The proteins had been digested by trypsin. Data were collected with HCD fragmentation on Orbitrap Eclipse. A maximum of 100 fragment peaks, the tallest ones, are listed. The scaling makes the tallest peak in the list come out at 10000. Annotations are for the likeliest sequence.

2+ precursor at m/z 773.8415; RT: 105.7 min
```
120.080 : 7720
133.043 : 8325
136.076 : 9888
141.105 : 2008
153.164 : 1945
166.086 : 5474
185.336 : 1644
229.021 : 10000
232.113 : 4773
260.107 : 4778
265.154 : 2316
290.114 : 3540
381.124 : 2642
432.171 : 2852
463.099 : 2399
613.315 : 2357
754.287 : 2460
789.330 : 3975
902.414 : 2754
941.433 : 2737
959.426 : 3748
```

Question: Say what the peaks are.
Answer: y1 +F 166.086; y2 +V 265.154; b4 432.171; b7 +LED 789.330; b8 +L 902.414; b9 +G 959.426; b9-H2O 941.433; int C[Carbamidomethyl]V-CO 232.113; int C[Carbamidomethyl]V 260.107; int GYC[Carbamidomethyl] 381.124; F immonium 120.080; C(cam) immonium 133.043; Y immonium 136.076

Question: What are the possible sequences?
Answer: TDSQLEDLGYC[Carbamidomethyl]VF
ID confidence: 99%